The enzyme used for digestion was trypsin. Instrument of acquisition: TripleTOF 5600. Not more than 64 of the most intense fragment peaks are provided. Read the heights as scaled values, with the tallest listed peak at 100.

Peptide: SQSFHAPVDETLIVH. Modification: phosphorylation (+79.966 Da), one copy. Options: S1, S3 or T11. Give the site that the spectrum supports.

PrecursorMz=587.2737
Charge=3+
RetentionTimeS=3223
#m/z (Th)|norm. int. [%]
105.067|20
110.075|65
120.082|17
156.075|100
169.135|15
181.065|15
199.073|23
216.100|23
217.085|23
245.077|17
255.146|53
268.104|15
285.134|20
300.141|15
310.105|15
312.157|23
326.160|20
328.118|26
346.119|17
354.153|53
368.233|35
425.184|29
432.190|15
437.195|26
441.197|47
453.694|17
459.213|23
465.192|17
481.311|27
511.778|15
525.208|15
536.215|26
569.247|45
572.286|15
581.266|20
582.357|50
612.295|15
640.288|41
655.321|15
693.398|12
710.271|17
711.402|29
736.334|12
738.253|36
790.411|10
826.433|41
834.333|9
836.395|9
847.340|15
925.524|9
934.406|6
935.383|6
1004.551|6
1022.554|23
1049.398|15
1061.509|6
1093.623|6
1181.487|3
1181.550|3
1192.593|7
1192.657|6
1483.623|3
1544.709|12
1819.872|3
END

S3 fits b2 at 216.100 and y13 at 1544.709; the alternative, S1, fails to. y5 at 582.357, b6 at 738.253 and y7 at 826.433: consistent with S3, not with T11. The position is S3, as in SQS(+79.97)FHAPVDETLIVH.

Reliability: 95%
Interpreted peaks: 120.082 is immonium F; 156.075 is y1; 199.073 is b2-NH3; 216.100 is b2; 245.077 is DE internal; 255.146 is y2; 285.134 is FH internal; 312.157 is PVD internal; 368.233 is y3; 432.190 is b4-H3PO4; 441.197 is PVDE internal; 481.311 is y4; 511.778 is y9^2+; 525.208 is b9^2+; 569.247 is b5-H3PO4; 581.266 is prec-H2O^3+; 582.357 is y5; 640.288 is b6-H3PO4; 693.398 is y6-H2O; 711.402 is y6; 738.253 is b6; 826.433 is y7; 836.395 is b8-H3PO4; 1004.551 is y9-H2O; 1022.554 is y9; 1049.398 is b9; 1544.709 is y13